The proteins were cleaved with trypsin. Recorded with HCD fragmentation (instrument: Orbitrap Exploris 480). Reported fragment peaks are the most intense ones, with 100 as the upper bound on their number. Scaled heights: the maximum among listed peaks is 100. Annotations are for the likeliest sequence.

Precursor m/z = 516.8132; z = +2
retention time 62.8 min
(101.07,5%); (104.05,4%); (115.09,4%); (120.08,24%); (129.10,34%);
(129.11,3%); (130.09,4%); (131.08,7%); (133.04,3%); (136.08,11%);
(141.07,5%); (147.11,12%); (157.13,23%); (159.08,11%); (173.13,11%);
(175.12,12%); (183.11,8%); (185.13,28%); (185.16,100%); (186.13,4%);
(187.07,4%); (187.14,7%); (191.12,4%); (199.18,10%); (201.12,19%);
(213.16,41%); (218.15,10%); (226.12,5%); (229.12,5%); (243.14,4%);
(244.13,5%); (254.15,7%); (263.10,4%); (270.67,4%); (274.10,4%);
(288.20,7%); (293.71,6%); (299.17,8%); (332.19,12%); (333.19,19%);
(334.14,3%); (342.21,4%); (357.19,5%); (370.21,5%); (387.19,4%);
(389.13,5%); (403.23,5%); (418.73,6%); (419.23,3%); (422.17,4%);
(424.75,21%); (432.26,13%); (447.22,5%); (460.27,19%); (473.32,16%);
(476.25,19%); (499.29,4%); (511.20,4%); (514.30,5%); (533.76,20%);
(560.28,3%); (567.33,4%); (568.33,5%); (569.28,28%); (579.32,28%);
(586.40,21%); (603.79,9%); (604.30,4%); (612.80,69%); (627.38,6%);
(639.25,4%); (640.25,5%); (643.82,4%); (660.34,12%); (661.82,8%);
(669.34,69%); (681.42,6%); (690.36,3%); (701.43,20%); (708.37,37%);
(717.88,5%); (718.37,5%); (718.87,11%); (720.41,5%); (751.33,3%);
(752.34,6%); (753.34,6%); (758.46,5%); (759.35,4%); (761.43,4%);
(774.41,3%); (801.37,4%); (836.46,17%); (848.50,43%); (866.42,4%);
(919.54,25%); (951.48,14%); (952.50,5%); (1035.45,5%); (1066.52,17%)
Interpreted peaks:
  147.11 y1 +K
  473.32 y4 +GLR
  586.40 y5 +L
  293.71 y5^2+
  701.43 y6 +D
  848.50 y7 +F
  424.75 y7^2+
  919.54 y8 +A
  460.27 y8^2+
  185.13 b2 +IA
  332.19 b3 +F
  447.22 b4 +D
  129.10 y1-18
  130.09 y1-17
  342.21 y6-18^2+
  157.13 a2
  419.23 a4
  334.14 int. AFD
  120.08 imm. F
  129.11 imm. R
Peptide: IAFDLGLRK - high, 99%
Mods: none
Chemical formula: C48H81N13O12
Calculated monoisotopic mass: 1031.6128 Da
Precursor error: -0.9 ppm
Share of listed intensity explained: 27%
Backbone bonds with an ion: 6 of 8
Order not fixed by the main ion series: G6-R8
Likely also present: LVLSADDKEFVGTR [z=3] - y1 175.12, b2 213.16, y3 333.19, y4 432.26, y5 579.32, y6 708.37, y7 836.46, y8 951.48, y9 1066.52